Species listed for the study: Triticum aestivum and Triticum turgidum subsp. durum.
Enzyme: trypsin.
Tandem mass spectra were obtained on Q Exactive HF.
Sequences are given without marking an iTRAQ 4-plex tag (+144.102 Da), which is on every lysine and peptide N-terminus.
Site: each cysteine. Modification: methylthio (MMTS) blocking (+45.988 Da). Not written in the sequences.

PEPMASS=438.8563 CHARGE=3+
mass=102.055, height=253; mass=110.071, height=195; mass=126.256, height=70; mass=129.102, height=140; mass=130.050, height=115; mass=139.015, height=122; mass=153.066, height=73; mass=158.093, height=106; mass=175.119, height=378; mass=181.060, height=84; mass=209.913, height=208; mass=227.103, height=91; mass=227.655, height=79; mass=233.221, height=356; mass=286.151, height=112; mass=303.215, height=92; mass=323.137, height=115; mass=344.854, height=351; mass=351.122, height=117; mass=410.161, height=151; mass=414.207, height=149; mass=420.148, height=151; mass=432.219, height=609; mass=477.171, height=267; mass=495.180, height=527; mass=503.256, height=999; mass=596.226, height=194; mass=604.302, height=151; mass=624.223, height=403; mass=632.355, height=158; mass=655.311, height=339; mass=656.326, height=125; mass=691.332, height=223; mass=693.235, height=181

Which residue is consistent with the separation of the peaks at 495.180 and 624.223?
Gap: 129.043 | Match: glutamate (E) | Residue mass: 129.043

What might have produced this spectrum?
GCSGESTAEQR (near certain, 99%)

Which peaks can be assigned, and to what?
102.055 -> immonium E; 158.093 -> y1-NH3; 175.119 -> y1; 286.151 -> y2-NH3; 410.161 -> a3; 414.207 -> y3-H2O; 420.148 -> b3-H2O; 432.219 -> y3; 477.171 -> b4-H2O; 495.180 -> b4; 503.256 -> y4; 596.226 -> a5; 604.302 -> y5; 624.223 -> b5; 691.332 -> y6

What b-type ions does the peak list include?
b4 and b5.

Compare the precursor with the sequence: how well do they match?
Calculated m/z: 438.8560; error: +0.7 ppm.

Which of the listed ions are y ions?
y1, y3, y4, y5 and y6.